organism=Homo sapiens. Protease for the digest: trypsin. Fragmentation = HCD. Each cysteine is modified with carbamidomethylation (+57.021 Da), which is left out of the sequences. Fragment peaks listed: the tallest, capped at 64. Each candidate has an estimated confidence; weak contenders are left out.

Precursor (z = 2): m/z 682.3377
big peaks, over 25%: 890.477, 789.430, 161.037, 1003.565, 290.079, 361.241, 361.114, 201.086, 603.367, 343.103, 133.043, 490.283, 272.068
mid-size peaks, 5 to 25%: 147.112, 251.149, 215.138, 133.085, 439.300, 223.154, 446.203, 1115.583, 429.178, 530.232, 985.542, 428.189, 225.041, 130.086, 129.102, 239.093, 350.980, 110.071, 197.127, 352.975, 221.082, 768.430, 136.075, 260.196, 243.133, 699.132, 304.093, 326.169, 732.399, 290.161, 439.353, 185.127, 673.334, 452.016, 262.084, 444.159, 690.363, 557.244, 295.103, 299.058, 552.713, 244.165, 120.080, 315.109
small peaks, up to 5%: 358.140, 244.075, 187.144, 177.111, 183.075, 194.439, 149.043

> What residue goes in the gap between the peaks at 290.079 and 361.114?
Spacing 71.035 -> alanine (A), residue mass 71.037.

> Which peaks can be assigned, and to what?
147.11 → y1 +K
260.20 → y2 +L
361.24 → y3 +T
490.28 → y4 +E
603.37 → y5 +L
732.40 → y6 +E
789.43 → y7 +G
890.48 → y8 +T
1003.57 → y9 +L
290.08 → b2 +CE
361.11 → b3 +A
129.10 → y1-H2O
130.09 → y1-NH3
985.54 → y9-H2O
272.07 → b2-H2O
343.10 → b3-H2O
133.04 → a1
262.08 → a2
673.33 → precursor-H2O++
183.08 → int EA-H2O
185.13 → int AL
187.14 → int LT-CO
197.13 → int LT-H2O
201.09 → int EA
215.14 → int LT
243.13 → int EL

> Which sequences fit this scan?
CEALTGELETLK
ID confidence: 0.99

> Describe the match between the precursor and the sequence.
The error is -6.8 ppm relative to the theoretical m/z of 682.3423.